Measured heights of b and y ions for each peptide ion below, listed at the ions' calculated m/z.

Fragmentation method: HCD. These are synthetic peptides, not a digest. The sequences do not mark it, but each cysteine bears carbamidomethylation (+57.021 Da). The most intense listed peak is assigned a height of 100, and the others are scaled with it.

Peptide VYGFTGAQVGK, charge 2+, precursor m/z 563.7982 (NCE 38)
pic 147.113 intensité 13 y1;
pic 204.134 intensité 50 y2;
pic 263.139 intensité 58 b2;
pic 303.203 intensité 58 y3;
pic 320.160 intensité 43 b3;
pic 431.261 intensité 33 y4;
pic 502.298 intensité 21 y5;
pic 514.264 intensité 5 y10++;
pic 559.320 intensité 59 y6;
pic 660.367 intensité 84 y7;
pic 807.436 intensité 26 y8;
pic 864.457 intensité 100 y9;
pic 1027.521 intensité 20 y10

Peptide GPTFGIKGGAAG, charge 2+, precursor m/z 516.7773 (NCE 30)
pic 147.076 intensité 28 y2;
pic 155.081 intensité 41 b2;
pic 218.114 intensité 2 y3;
pic 256.129 intensité 54 b3;
pic 332.156 intensité 2 y5;
pic 389.216 intensité 7 y9++;
pic 403.198 intensité 6 b4;
pic 408.224 intensité 4 b9++;
pic 439.740 intensité 1 y10++;
pic 460.251 intensité 36 y6;
pic 479.261 intensité 4 b11++;
pic 488.267 intensité 19 y11++;
pic 573.336 intensité 23 y7;
pic 630.357 intensité 100 y8;
pic 701.398 intensité 2 b7;
pic 777.425 intensité 61 y9;
pic 815.441 intensité 4 b9;
pic 878.473 intensité 37 y10;
pic 886.478 intensité 25 b10

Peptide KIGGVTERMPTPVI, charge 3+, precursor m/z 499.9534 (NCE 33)
pic 132.102 intensité 47 y1;
pic 231.170 intensité 3 y2;
pic 242.186 intensité 5 b2;
pic 299.208 intensité 2 b3;
pic 328.223 intensité 6 y3;
pic 356.229 intensité 1 b4;
pic 421.248 intensité 6 b8++;
pic 455.298 intensité 4 b5;
pic 486.768 intensité 16 b9++;
pic 535.295 intensité 5 b10++;
pic 571.816 intensité 20 y10++;
pic 585.819 intensité 100 b11++;
pic 634.345 intensité 9 b12++;
pic 683.879 intensité 14 b13++;
pic 972.530 intensité 1 b9;
pic 1170.630 intensité 1 b11

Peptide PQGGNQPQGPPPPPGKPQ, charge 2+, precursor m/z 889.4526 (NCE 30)
pic 147.076 intensité 10 y1;
pic 226.119 intensité 20 b2;
pic 244.129 intensité 100 y2;
pic 283.140 intensité 10 b3;
pic 372.224 intensité 10 y3;
pic 454.204 intensité 14 b5;
pic 526.298 intensité 19 y5;
pic 582.263 intensité 45 b6;
pic 623.351 intensité 39 y6;
pic 720.404 intensité 49 y7;
pic 776.897 intensité 10 y16++;
pic 807.374 intensité 18 b8;
pic 817.457 intensité 34 y8;
pic 864.396 intensité 33 b9;
pic 914.509 intensité 32 y9;
pic 961.449 intensité 18 b10;
pic 971.531 intensité 34 y10;
pic 1155.554 intensité 18 b12;
pic 1196.642 intensité 67 y12;
pic 1534.776 intensité 16 b16;
pic 1552.787 intensité 12 y16

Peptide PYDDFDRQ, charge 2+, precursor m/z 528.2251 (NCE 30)
pic 147.076 intensité 38 y1;
pic 261.123 intensité 23 b2;
pic 303.178 intensité 14 y2;
pic 376.150 intensité 11 b3;
pic 418.204 intensité 7 y3;
pic 455.190 intensité 3 b7++;
pic 491.177 intensité 7 b4;
pic 565.273 intensité 28 y4;
pic 680.300 intensité 27 y5;
pic 795.327 intensité 100 y6;
pic 958.390 intensité 70 y7

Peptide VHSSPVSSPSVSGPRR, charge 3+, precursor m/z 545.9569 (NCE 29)
pic 237.135 intensité 29 b2;
pic 324.167 intensité 5 b3;
pic 411.199 intensité 2 b4;
pic 428.243 intensité 1 y8++;
pic 471.759 intensité 1 y9++;
pic 515.275 intensité 2 y10++;
pic 613.336 intensité 28 y12++;
pic 656.852 intensité 25 y13++;
pic 700.368 intensité 100 y14++;
pic 768.898 intensité 1 y15++

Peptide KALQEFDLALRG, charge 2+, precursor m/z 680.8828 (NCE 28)
pic 200.139 intensité 33 b2;
pic 232.140 intensité 11 y2;
pic 313.223 intensité 33 b3;
pic 345.224 intensité 12 y3;
pic 416.262 intensité 18 y4;
pic 441.282 intensité 6 b4;
pic 529.346 intensité 77 y5;
pic 570.325 intensité 14 b5;
pic 643.367 intensité 23 b11++;
pic 644.373 intensité 36 y6;
pic 717.393 intensité 6 b6;
pic 791.441 intensité 74 y7;
pic 832.420 intensité 31 b7;
pic 920.484 intensité 100 y8;
pic 945.504 intensité 13 b8;
pic 1016.541 intensité 9 b9;
pic 1048.542 intensité 94 y9;
pic 1129.625 intensité 5 b10;
pic 1161.626 intensité 77 y10;
pic 1232.663 intensité 84 y11

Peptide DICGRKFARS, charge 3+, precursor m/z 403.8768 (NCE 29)
pic 229.118 intensité 2 b2;
pic 411.241 intensité 13 y7++;
pic 480.257 intensité 2 y4;
pic 491.256 intensité 100 y8++;
pic 547.798 intensité 3 y9++;
pic 552.790 intensité 6 b9++

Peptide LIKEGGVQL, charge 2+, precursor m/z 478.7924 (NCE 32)
pic 132.102 intensité 61 y1;
pic 227.175 intensité 24 b2;
pic 260.160 intensité 19 y2;
pic 299.682 intensité 2 b6++;
pic 349.216 intensité 4 b7++;
pic 355.270 intensité 2 b3;
pic 359.229 intensité 1 y3;
pic 413.245 intensité 4 b8++;
pic 473.272 intensité 2 y5;
pic 484.313 intensité 11 b4;
pic 541.334 intensité 5 b5;
pic 598.356 intensité 33 b6;
pic 602.314 intensité 2 y6;
pic 697.424 intensité 42 b7;
pic 730.409 intensité 100 y7;
pic 825.483 intensité 11 b8;
pic 843.493 intensité 20 y8

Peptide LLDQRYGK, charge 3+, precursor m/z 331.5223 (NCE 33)
pic 147.113 intensité 34 y1;
pic 204.134 intensité 21 y2;
pic 227.175 intensité 6 b2;
pic 326.182 intensité 24 y5++;
pic 367.198 intensité 18 y3;
pic 383.696 intensité 22 y6++;
pic 440.238 intensité 9 y7++;
pic 651.357 intensité 100 y5;
pic 766.384 intensité 81 y6

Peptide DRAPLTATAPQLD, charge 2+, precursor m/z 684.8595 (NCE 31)
pic 134.045 intensité 2 y1;
pic 247.129 intensité 16 y2;
pic 272.135 intensité 2 b2;
pic 343.172 intensité 3 b3;
pic 363.201 intensité 1 b7++;
pic 375.187 intensité 3 y3;
pic 413.725 intensité 3 b8++;
pic 449.243 intensité 3 b9++;
pic 472.240 intensité 59 y4;
pic 497.769 intensité 3 b10++;
pic 543.277 intensité 7 y5;
pic 553.309 intensité 7 b5;
pic 561.799 intensité 2 b11++;
pic 618.341 intensité 6 b12++;
pic 654.357 intensité 6 b6;
pic 725.394 intensité 9 b7;
pic 826.442 intensité 16 b8;
pic 897.479 intensité 100 b9;
pic 1122.590 intensité 29 b11

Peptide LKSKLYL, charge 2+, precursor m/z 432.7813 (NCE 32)
pic 132.102 intensité 53 y1;
pic 242.186 intensité 25 b2;
pic 268.676 intensité 1 y4++;
pic 285.702 intensité 1 b5++;
pic 295.165 intensité 35 y2;
pic 329.218 intensité 65 b3;
pic 367.234 intensité 11 b6++;
pic 376.239 intensité 37 y6++;
pic 408.249 intensité 11 y3;
pic 457.313 intensité 24 b4;
pic 536.344 intensité 15 y4;
pic 570.397 intensité 12 b5;
pic 623.376 intensité 100 y5;
pic 733.461 intensité 17 b6;
pic 751.471 intensité 66 y6

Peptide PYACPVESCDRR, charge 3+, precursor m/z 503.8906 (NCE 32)
pic 166.114 intensité 10 y2++;
pic 175.119 intensité 8 y1;
pic 261.123 intensité 16 b2;
pic 331.220 intensité 20 y2;
pic 332.160 intensité 7 b3;
pic 347.158 intensité 7 y5++;
pic 411.680 intensité 1 y6++;
pic 461.214 intensité 2 y7++;
pic 492.191 intensité 5 b4;
pic 509.740 intensité 40 y8++;
pic 589.244 intensité 2 b5;
pic 589.756 intensité 28 y9++;
pic 625.274 intensité 100 y10++;
pic 693.310 intensité 3 y5;
pic 706.806 intensité 84 y11++;
pic 1018.473 intensité 2 y8

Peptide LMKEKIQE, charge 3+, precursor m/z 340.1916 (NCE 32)
pic 148.060 intensité 100 y1;
pic 259.153 intensité 30 y4++;
pic 372.228 intensité 12 b6++;
pic 502.269 intensité 30 b4;
pic 517.298 intensité 41 y4;
pic 630.364 intensité 18 b5;
pic 646.341 intensité 21 y5;
pic 774.436 intensité 16 y6